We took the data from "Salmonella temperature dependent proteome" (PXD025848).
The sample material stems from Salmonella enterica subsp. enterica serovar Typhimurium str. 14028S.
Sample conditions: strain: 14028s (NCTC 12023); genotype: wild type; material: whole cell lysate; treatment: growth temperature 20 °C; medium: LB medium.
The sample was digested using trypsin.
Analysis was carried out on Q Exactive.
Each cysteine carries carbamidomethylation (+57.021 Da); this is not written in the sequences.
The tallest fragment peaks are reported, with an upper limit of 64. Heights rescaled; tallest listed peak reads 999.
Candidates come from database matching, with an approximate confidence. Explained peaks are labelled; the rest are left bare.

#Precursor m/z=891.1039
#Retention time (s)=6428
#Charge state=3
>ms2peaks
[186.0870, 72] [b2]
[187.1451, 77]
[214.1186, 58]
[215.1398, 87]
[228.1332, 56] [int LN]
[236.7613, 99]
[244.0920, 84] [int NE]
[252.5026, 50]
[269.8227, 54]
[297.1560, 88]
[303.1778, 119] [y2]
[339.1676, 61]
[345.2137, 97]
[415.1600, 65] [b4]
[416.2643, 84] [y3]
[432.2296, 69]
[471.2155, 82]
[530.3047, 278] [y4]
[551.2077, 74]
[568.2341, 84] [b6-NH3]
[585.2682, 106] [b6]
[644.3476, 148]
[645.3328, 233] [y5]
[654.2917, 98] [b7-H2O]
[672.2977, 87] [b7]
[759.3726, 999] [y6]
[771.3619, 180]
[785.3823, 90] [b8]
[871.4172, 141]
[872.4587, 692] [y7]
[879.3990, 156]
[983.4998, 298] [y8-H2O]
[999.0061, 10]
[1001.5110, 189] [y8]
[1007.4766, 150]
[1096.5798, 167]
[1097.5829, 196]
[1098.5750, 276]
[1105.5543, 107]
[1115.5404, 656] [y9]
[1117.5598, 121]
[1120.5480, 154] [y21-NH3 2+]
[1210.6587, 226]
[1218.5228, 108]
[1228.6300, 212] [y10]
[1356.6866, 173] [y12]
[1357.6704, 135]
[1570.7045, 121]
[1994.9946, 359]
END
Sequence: NANDGISIAQTTEGALNEINN(+0.98)NLQR - 0.55 / NANDGISIAQTTEGALNEIN(+0.98)NNLQR - 0.40
Localization is not certain.
Precursor neutral mass: 2670.290 Da